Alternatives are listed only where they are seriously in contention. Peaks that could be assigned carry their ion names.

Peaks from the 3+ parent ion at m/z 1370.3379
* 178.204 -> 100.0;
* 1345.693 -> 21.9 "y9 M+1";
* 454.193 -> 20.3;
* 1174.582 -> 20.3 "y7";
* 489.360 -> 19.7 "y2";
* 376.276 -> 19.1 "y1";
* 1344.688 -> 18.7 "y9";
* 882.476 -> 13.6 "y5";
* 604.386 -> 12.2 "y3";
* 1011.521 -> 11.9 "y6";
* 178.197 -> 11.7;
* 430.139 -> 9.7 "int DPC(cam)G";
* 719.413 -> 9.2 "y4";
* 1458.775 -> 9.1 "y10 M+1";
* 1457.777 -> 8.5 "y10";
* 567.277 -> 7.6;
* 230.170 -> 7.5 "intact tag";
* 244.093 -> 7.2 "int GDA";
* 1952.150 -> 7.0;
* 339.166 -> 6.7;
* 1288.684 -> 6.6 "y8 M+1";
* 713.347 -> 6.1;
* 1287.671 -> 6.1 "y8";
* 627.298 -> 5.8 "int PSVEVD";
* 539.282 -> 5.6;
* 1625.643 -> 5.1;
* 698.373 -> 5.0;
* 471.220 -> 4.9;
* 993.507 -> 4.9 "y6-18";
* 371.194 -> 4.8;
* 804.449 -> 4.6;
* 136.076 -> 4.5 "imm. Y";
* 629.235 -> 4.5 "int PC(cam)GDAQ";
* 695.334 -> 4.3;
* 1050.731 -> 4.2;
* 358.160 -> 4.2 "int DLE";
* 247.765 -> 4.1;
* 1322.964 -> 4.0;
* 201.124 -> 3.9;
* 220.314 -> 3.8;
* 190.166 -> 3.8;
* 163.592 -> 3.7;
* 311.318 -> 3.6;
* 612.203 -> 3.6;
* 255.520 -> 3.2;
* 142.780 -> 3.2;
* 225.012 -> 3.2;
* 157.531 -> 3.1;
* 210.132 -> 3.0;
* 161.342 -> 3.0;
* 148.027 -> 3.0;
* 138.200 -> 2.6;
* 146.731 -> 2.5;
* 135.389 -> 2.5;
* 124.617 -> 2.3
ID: (tmt)-QDLELPSVEVDPC(cam)GDAQAAAEGAVLGLYEYDDLK(tmt)
Estimated probability: 90%
Modifications: a TMT 6/10/11-plex tag on the N-terminus, carbamidomethylation on C13 and a TMT 6/10/11-plex tag on K34
Chemical formula: C174[13C]8H284N40[15N]2O63S
Precursor error: -7.8 ppm
Explained intensity: 46%
Backbone bonds with an ion: 10 of 33
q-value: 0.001
Taxon: Mus musculus
Measured neutral mass: 4107.992 Da
Cleavage: one end was not made by the enzyme
Residues whose order the peaks leave open: Q1-V24

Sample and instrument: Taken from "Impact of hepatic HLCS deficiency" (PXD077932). The specimen is from Mus musculus. Experimental condition: run type: fraction series; material: liver; genotype: Hlcs floxed; time: 24 h fasted; tmt mix: eGFP-injected control and iCre-injected Hlcs liver knockout; fraction: 19. Cleaved with trypsin. Instrument used: Orbitrap Fusion Lumos. Fragmentation used: HCD.